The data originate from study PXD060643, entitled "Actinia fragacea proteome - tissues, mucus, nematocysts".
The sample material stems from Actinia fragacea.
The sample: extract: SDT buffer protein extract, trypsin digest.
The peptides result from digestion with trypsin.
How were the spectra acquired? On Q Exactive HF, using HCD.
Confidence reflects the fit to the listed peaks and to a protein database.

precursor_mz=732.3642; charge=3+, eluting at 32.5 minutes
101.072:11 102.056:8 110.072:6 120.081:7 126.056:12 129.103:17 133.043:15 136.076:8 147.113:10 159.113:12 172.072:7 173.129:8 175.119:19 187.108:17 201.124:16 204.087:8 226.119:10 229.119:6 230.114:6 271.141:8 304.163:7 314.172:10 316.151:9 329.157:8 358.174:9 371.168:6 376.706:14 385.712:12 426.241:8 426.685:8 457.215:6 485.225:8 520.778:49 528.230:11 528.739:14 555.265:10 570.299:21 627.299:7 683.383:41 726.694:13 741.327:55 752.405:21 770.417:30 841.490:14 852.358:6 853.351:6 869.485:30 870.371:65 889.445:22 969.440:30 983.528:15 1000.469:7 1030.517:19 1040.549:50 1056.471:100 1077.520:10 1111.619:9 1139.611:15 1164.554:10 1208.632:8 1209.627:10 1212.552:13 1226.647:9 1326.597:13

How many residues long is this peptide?
20 residues.

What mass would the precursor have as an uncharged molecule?
It is 2194.071 Da, since (m/z − 1.00728) × 3 gives that value.

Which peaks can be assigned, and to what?
  101.07 imm Q
  102.06 imm E
  110.07 imm H
  159.11 int SV-CO
  172.07 int NG
  173.13 int LS-CO
  175.12 y1
  187.11 int SV
  201.12 int LS
  229.12 int VE
  271.14 int VNG
  304.16 y2
  316.15 int SVE
  329.16 b3
  358.17 int SVNG
  371.17 y6^2
  376.71 b7-H2O^2
  385.71 b7^2
  426.24 b8-H2O^2
  426.69 y7-H2O^2
  457.22 b4
  485.23 y8^2
  520.78 b10^2
  528.74 y9^2
  555.27 y4
  570.30 b5
  683.38 b6
  726.69 precursor-NH3^3
  741.33 y6
  752.41 b7-H2O
  770.42 b7
  841.49 a8
  852.36 y7-H2O
  853.35 y7-NH3
  869.49 b8
  870.37 y7
  969.44 y8
  983.53 b9
  1040.55 b10
  1056.47 y9
  1111.62 a11
  1139.61 b11
  1208.63 b12-H2O
  1209.63 b12-NH3
  1212.55 y11
  1226.65 b12
  1326.60 y12

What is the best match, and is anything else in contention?
RGDQLLSVNGVSVEGENHER, 99%